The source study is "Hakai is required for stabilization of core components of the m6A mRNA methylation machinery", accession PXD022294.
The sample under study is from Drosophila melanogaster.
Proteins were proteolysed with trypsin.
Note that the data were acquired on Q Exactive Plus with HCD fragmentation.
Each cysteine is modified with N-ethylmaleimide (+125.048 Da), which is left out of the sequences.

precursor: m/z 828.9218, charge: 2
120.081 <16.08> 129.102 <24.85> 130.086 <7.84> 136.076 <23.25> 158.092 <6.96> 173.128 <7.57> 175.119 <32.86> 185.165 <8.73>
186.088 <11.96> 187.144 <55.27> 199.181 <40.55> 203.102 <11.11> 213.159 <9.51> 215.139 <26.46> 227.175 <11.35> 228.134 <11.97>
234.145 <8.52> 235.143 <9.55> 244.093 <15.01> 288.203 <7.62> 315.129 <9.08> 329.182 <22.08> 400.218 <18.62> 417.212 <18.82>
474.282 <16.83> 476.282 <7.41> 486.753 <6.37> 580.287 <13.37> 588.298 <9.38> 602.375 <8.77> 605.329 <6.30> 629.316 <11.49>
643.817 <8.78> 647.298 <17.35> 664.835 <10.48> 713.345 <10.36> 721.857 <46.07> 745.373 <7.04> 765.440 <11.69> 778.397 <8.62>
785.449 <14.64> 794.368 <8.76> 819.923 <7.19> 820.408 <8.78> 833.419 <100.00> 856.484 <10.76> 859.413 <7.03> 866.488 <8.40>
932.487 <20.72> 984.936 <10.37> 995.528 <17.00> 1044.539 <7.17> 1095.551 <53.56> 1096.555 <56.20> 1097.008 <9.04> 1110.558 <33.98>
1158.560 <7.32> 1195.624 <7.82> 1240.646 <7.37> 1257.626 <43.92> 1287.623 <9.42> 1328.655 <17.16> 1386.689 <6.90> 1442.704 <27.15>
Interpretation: TLNAFDETYKWLR, probability 99%
Chemical formula: C77H113N19O22 | Share of listed intensity explained: 47% | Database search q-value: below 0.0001 | Protein: Presequence protease, mitochondrial (CG3107, Q9V9E3) | Protein positions: 923-935 | Organism: Drosophila melanogaster | Measured neutral mass: 1655.829 Da
Peaks accounted for: F immonium at 120.081, Y immonium at 136.076, y1-17 at 158.092, y1 at 175.119, internal NA at 186.088, a2 at 187.144, b2 at 215.139, internal LN at 228.134, y2 at 288.203, b3 at 329.182, b4 at 400.218, y3 at 474.282, y4 at 602.375, y9(2+) at 629.316, y10(2+) at 664.835, y11-17(2+) at 713.345, y11(2+) at 721.857, y5 at 765.440, y12(2+) at 778.397, precursor-18(2+) at 819.923, precursor-17(2+) at 820.408, y6 at 866.488, y7 at 995.528, y8 at 1110.558, y9 at 1257.626, y10 at 1328.655, y11 at 1442.704